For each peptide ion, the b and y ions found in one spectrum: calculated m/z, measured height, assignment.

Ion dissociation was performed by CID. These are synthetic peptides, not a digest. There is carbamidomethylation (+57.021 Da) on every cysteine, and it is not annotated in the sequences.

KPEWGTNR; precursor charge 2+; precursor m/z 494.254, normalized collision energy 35
175.12 4 y1
226.15 22 b2
271.14 1 b4²⁺
289.16 2 y2
299.65 1 b5²⁺
317.16 1 y5²⁺
350.18 1 b6²⁺
355.20 8 b3
381.68 1 y6²⁺
390.21 2 y3
430.21 81 y7²⁺
447.23 23 y4
541.28 6 b4
598.30 1 b5
633.31 64 y5
699.35 3 b6
762.35 62 y6
813.39 4 b7
859.41 100 y7

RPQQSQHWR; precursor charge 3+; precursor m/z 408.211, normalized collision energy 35
175.12 14 y1
181.10 2 y2²⁺
191.61 2 b3²⁺
249.63 47 y3²⁺
254.16 39 b2
255.64 8 b4²⁺
299.16 12 b5²⁺
313.66 10 y4²⁺
357.18 23 y5²⁺
361.20 74 y2
363.19 24 b6²⁺
382.22 19 b3
431.72 15 b7²⁺
485.24 11 y7²⁺
498.26 100 y3
510.28 30 b4
524.76 18 b8²⁺
533.76 27 y8²⁺
597.31 17 b5
626.32 13 y4
713.35 19 y5
725.37 32 b6
841.41 3 y6

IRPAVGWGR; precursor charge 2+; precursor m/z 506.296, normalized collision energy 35
175.12 3 y1
232.14 1 y2
238.12 1 y4²⁺
269.18 1 b5²⁺
270.19 21 b2
323.18 1 y6²⁺
367.25 1 b3
371.70 8 y7²⁺
390.73 1 b7²⁺
418.22 1 y3
419.24 1 b8²⁺
438.28 2 b4
449.75 5 y8²⁺
475.24 7 y4
537.35 4 b5
574.31 5 y5
594.37 3 b6
645.35 2 y6
742.40 100 y7
780.45 5 b7
837.47 6 b8
898.50 1 y8

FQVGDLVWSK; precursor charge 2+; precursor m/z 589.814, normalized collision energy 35
234.14 3 y2
276.13 48 b2
374.21 1 y6²⁺
375.20 15 b3
420.22 13 y3
432.22 1 b4
452.25 1 y8²⁺
516.28 3 y9²⁺
519.29 6 y4
547.25 3 b5
632.38 6 y5
660.34 3 b6
747.40 4 y6
759.40 8 b7
804.43 54 y7
903.49 100 y8
945.48 4 b8
1031.55 1 y9
1032.51 1 b9

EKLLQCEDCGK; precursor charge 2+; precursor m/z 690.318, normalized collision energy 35
204.13 3 y2
258.14 13 b2
364.16 68 y3
371.23 31 b3
384.64 1 y6²⁺
448.67 2 y7²⁺
479.19 22 y4
484.31 18 b4
505.21 1 y8²⁺
508.74 1 b8²⁺
561.75 3 y9²⁺
588.75 1 b9²⁺
608.23 19 y5
612.37 8 b5
617.27 2 b10²⁺
625.80 17 y10²⁺
768.27 100 y6
772.40 3 b6
896.32 69 y7
901.44 8 b7
1009.41 95 y8
1016.47 49 b8
1122.49 79 y9
1176.50 4 b9
1233.52 7 b10
1250.59 1 y10

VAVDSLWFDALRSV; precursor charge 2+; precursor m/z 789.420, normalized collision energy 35
270.18 3 b3
361.22 15 y3
385.21 7 b4
404.22 1 y7²⁺
472.24 5 b5
474.30 12 y4
497.26 1 y8²⁺
545.34 13 y5
585.32 24 b6
597.32 4 y10²⁺
654.83 19 y11²⁺
660.37 23 y6
687.36 51 b12²⁺
704.37 19 y12²⁺
730.88 51 b13²⁺
739.89 28 y13²⁺
771.40 66 b7
807.44 48 y7
918.47 8 b8
993.52 100 y8
1033.50 7 b9
1104.54 8 b10
1106.60 15 y9
1193.63 19 y10
1217.62 12 b11
1308.66 12 y11
1373.72 4 b12
1407.73 2 y12
1460.75 1 b13

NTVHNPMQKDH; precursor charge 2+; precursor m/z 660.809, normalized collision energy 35
216.10 3 b2
271.10 17 y2
315.17 7 b3
332.16 2 b6²⁺
378.18 1 y6²⁺
399.20 18 y3
435.20 12 y7²⁺
452.23 34 b4
503.73 58 y8²⁺
527.26 8 y4
553.26 55 y9²⁺
566.27 60 b5
583.27 43 b10²⁺
603.79 17 y10²⁺
755.35 100 y6
794.36 11 b7
869.39 70 y7
922.42 27 b8
1006.45 54 y8
1050.51 18 b9
1105.52 8 y9
1165.54 53 b10